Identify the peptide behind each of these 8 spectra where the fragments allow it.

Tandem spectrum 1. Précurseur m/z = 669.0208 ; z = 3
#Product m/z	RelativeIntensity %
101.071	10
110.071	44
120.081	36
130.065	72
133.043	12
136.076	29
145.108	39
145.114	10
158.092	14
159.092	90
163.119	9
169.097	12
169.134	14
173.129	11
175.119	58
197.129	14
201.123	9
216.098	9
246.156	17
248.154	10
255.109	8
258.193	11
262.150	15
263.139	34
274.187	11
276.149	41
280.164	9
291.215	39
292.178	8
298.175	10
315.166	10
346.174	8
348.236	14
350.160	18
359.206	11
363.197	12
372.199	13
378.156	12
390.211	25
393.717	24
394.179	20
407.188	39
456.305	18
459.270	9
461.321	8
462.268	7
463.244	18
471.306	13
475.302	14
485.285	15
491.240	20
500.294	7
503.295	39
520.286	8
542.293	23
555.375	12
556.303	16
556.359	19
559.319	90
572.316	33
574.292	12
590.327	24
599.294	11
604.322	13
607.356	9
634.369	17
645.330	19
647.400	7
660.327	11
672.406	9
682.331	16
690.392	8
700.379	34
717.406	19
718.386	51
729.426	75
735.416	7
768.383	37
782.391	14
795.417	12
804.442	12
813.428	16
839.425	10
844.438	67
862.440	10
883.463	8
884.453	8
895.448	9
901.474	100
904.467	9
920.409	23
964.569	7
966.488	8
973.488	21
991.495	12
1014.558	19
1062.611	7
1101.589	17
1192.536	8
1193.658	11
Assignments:
  175.119 y1
  262.150 y2
  363.197 y3
  462.268 y4
  559.319 y5
  280.164 y5²⁺
  672.406 y6
  729.426 y7
  901.474 y9
  1014.558 y10
  1101.589 y11
  390.211 b3
  503.295 b4
  590.327 b5
  718.386 b6
  904.467 b7
  991.495 b8
  158.092 y1-NH3
  346.174 y3-NH3
  542.293 y5-NH3
  883.463 y9-H2O
  884.453 y9-NH3
  372.199 b3-H2O
  485.285 b4-H2O
  572.316 b5-H2O
  700.379 b6-H2O
  973.488 b8-H2O
  475.302 a4
  690.392 a6
  169.134 int. PV-CO
  173.129 int. LS-CO
  197.129 int. PV
  201.123 int. LS
  216.098 int. SQ
  298.175 int. PVT
  101.071 immonium Q
  159.092 immonium W
  145.108 tag ion
Proposed peptide: [iTRAQ4plex]-GSTLSQWSLGN[Deamidated]GIPVTSR, confident
Mods: an iTRAQ 4-plex tag on the N-terminus and deamidation on N11
Monoisotopic mass: 2004.0398 Da
Protein's organism: Mus musculus

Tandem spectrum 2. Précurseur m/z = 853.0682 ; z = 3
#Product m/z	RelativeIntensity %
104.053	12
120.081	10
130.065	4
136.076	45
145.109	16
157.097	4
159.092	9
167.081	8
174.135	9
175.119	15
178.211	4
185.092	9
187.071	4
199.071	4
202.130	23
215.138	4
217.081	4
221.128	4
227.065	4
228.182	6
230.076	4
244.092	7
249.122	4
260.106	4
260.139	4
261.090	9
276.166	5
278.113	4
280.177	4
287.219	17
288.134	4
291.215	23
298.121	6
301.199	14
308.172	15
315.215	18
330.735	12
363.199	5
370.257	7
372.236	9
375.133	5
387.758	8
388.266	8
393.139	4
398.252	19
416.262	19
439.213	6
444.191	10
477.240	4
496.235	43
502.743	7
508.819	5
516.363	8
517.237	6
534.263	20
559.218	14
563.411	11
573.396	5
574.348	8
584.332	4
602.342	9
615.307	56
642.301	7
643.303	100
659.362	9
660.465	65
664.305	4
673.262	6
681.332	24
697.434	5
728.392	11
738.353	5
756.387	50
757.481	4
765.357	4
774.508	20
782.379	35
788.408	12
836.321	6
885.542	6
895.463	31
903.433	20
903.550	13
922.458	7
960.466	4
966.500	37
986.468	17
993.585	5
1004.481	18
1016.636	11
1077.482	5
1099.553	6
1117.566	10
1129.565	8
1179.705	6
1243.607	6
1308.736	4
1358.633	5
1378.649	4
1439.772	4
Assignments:
  175.119 y1
  276.166 y2
  363.199 y3
  477.240 y4
  534.263 y5
  681.332 y6
  782.379 y7
  895.463 y8
  966.500 y9
  1129.565 y10
  1243.607 y11
  1358.633 y12
  308.172 b1
  439.213 b2
  496.235 b3
  643.303 b4
  756.387 b5
  517.237 y5-NH3
  664.305 y6-NH3
  765.357 y7-NH3
  922.458 b7-H2O
  280.177 a1
  615.307 a4
  728.392 a5
  157.097 int. PS-CO
  167.081 int. PS-H2O
  185.092 int. PS
  215.138 int. LT
  221.128 int. TF-CO
  230.076 int. DN
  244.092 int. QD
  249.122 int. TF
  260.106 int. MQ
  278.113 int. NY
  375.133 int. MQD
  393.139 int. DNY
  444.191 int. PSMQ
  559.218 int. PSMQD
  673.262 int. PSMQDN
  104.053 immonium M
  120.081 immonium F
  136.076 immonium Y
  145.109 tag ion
Proposed peptide: [iTRAQ4plex]-YMGFIPSMQDNYALTFGNSTR, confident
Mods: an iTRAQ 4-plex tag on the N-terminus
Monoisotopic mass: 2556.1899 Da
Protein's organism: Mus musculus

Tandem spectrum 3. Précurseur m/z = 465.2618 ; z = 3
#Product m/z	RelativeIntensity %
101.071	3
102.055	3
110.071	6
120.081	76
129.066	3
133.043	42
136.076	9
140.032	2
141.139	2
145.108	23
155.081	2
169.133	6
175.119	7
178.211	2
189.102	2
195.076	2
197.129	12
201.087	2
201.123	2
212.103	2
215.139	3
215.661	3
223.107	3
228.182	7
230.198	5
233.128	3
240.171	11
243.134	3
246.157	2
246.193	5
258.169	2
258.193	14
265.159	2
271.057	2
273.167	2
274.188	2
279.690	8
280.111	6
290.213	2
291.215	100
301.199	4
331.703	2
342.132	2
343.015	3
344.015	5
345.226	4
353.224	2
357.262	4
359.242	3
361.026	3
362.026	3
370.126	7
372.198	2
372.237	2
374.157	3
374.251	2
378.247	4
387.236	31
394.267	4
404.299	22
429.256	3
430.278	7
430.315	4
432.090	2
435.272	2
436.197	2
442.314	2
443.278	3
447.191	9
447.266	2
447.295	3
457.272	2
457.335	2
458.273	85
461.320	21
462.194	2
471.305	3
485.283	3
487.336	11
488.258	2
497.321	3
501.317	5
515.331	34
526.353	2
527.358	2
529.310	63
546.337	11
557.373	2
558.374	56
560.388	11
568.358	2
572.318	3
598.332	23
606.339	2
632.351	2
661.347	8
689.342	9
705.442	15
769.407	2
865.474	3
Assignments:
  291.215 y1
  404.299 y2
  487.336 y3
  558.374 y4
  279.690 y4²⁺
  705.442 y5
  353.224 y5²⁺
  865.474 y6
  258.193 b1
  387.236 b2
  458.273 b3
  529.310 b4
  689.342 b5
  274.188 y1-NH3
  230.198 a1
  359.242 a2
  430.278 a3
  501.317 a4
  661.347 a5
  155.081 int. AT[Dehydrated]
  169.133 int. T[Dehydrated]I-CO
  197.129 int. T[Dehydrated]I
  201.087 int. EA
  102.055 immonium E
  120.081 immonium F
  133.043 immonium C(cam)
  145.108 tag ion
Proposed peptide: [iTRAQ4plex]-IEAAC[Carbamidomethyl]FAT[Dehydrated]IK[iTRAQ4plex], probable
Mods: an iTRAQ 4-plex tag on the N-terminus, carbamidomethylation on C5, dehydration on T8 and an iTRAQ 4-plex tag on K10
Monoisotopic mass: 1392.7679 Da
Protein's organism: Mus musculus

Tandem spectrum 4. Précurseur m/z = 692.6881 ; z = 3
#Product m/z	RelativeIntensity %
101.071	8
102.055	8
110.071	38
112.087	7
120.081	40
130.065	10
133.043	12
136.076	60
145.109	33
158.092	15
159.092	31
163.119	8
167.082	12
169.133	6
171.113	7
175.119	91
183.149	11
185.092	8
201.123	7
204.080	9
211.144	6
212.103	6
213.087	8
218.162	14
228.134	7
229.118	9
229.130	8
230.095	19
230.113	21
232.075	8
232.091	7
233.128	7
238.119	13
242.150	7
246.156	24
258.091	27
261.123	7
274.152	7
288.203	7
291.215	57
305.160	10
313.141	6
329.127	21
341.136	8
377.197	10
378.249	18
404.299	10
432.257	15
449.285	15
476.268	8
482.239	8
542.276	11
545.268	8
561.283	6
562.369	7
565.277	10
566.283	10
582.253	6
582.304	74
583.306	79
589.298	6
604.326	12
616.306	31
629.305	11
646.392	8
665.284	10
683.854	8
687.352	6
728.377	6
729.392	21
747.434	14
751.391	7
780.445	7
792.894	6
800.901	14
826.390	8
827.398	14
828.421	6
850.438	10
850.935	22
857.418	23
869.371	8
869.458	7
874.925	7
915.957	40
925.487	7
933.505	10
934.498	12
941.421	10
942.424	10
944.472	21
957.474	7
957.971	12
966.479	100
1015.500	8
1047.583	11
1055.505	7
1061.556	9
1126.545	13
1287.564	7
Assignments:
  175.119 y1
  432.257 y4
  646.392 y6
  747.434 y7
  933.505 y9
  1061.556 y10
  800.901 y14²⁺
  850.438 y15²⁺
  915.957 y16²⁺
  246.156 b1
  377.197 b2
  476.268 b3
  604.326 b4
  751.391 b5
  1015.500 b7
  158.092 y1-NH3
  229.130 y2-NH3
  1126.545 b8-NH3
  218.162 a1
  101.071 immonium Q
  102.055 immonium E
  112.087 immonium R-NH3
  120.081 immonium F
  145.109 tag ion
Proposed peptide: [iTRAQ4plex]-TMVQFLEQGETTLSVAR plus a sodium ion in place of a proton (+21.982 Da), site not determined, probable
Protein's organism: Mus musculus

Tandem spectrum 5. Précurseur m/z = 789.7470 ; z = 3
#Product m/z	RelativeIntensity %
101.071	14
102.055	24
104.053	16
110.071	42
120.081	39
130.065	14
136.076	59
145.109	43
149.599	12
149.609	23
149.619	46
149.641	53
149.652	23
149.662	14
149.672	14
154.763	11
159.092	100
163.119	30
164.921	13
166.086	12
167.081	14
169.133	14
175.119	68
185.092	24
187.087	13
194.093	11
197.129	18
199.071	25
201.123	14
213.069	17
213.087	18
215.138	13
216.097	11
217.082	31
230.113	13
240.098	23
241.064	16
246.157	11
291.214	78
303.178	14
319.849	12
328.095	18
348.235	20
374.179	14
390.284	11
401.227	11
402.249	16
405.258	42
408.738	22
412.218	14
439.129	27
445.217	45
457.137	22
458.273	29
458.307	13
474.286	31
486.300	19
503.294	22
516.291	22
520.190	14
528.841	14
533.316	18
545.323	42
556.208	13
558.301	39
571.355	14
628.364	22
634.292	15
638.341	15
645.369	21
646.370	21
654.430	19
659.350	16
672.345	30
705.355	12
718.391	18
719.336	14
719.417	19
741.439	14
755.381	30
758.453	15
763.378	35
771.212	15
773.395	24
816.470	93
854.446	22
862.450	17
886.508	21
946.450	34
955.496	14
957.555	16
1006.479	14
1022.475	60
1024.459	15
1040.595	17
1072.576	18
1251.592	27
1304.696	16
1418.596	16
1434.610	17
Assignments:
  291.214 y1
  405.258 y2
  533.316 y3
  719.417 y5
  816.470 y6
  408.738 y6²⁺
  374.179 b2
  445.217 b3
  558.301 b4
  672.345 b5
  773.395 b6
  1251.592 b10
  516.291 y3-NH3
  755.381 b6-H2O
  854.446 b7-H2O
  955.496 b8-H2O
  412.218 int. PSVQ
  101.071 immonium Q
  136.076 immonium Y
  159.092 immonium W
  145.109 tag ion
Proposed peptide: [iTRAQ4plex]-NDAINTVTYDWIPSVQNK[iTRAQ4plex] at M+1, confident
Mods: an iTRAQ 4-plex tag on the N-terminus and an iTRAQ 4-plex tag on K18
Monoisotopic mass: 2365.2158 Da
Protein's organism: Mus musculus

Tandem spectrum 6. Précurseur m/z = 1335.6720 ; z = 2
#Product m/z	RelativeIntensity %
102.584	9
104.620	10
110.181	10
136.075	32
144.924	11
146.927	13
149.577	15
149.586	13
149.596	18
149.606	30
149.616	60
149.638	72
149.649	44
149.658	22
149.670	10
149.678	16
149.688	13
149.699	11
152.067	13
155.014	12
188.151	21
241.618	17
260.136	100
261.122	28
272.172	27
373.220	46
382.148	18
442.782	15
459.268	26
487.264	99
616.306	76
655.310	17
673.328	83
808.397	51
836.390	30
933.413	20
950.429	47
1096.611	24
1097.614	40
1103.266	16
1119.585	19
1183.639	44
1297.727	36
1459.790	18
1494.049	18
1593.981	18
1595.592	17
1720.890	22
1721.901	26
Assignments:
  272.172 y2
  1096.611 y11
  1183.639 y12
  1459.790 y14
  260.136 b1
  373.220 b2
  487.264 b3
  616.306 b4
  673.328 b5
  836.390 b6
  950.429 b7
  655.310 b5-H2O
  933.413 b7-NH3
  459.268 a3
  808.397 a6
  261.122 int. PY
  136.075 immonium Y
  1097.614 y11 isotope
Proposed peptide: [iTRAQ4plex]-DLNEGYNPYYISPASLVAQASPR at M+1, confident
Mods: an iTRAQ 4-plex tag on the N-terminus
Monoisotopic mass: 2668.3255 Da
Protein's organism: Mus musculus

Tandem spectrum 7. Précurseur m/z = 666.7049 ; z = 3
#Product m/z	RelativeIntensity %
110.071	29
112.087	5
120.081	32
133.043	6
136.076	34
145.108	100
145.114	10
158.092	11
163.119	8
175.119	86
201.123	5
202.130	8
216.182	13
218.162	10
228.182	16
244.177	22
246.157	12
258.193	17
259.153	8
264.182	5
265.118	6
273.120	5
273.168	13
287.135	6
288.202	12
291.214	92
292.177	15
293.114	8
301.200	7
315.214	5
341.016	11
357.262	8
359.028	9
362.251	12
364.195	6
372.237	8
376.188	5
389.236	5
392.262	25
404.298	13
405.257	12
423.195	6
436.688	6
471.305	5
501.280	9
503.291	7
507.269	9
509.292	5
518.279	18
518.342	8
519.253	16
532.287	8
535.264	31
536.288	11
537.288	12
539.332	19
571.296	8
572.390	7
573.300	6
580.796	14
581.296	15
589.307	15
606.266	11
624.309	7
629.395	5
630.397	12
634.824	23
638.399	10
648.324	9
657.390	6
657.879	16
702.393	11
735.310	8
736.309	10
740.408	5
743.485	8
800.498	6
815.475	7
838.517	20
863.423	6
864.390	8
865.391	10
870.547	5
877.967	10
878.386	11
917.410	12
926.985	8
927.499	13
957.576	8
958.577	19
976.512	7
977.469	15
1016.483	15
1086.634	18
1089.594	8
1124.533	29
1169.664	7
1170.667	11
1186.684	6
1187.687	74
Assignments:
  291.214 y1
  392.262 y2
  539.332 y3
  638.399 y4
  838.517 y6
  877.967 y14²⁺
  244.177 b1
  580.796 b9²⁺
  624.309 b10²⁺
  702.393 y11-H2O²⁺
  216.182 a1
  112.087 immonium R-NH3
  120.081 immonium F
  145.108 tag ion
  581.296 b9²⁺ isotope
Proposed peptide: [iTRAQ4plex]-VFEGNRPTN[Deamidated]SIVFTK[iTRAQ4plex], likely; [iTRAQ4plex]-VFEGN[Deamidated]RPTNSIVFTK[iTRAQ4plex], unlikely
The doubt is over which residue is modified.
Protein's organism: Mus musculus

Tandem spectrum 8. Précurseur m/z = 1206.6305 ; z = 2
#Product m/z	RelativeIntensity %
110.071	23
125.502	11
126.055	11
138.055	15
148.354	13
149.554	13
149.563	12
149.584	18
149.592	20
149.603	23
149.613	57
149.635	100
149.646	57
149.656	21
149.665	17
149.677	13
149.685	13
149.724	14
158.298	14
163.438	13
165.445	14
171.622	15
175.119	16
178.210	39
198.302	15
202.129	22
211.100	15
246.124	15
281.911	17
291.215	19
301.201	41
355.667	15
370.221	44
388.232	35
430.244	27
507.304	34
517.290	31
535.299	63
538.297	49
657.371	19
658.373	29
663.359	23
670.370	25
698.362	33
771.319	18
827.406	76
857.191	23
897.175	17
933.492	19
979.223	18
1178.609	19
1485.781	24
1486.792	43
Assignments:
  175.119 y1
  538.297 y4
  1485.781 y13
  202.129 b1
  301.201 b2
  388.232 b3
  535.299 b4
  698.362 b5
  827.406 b6
  370.221 b3-H2O
  517.290 b4-H2O
  507.304 a4
  670.370 a5
  663.359 int. PPHLFA
  110.071 immonium H
  1486.792 y13 isotope
Proposed peptide: [iTRAQ4plex]-GVSFYEVPPHLFAVADTVYR at M+1, probable
Mods: an iTRAQ 4-plex tag on the N-terminus
Monoisotopic mass: 2410.2443 Da
Protein's organism: Mus musculus

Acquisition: The analysed material came from Mus musculus. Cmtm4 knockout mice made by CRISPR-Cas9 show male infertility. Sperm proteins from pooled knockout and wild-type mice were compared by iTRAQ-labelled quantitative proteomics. Experimental condition: material: sperm; itraq mix: Cmtm4 knockout and wild type. Enzymatic digestion was performed using trypsin. The instrument used was Q Exactive.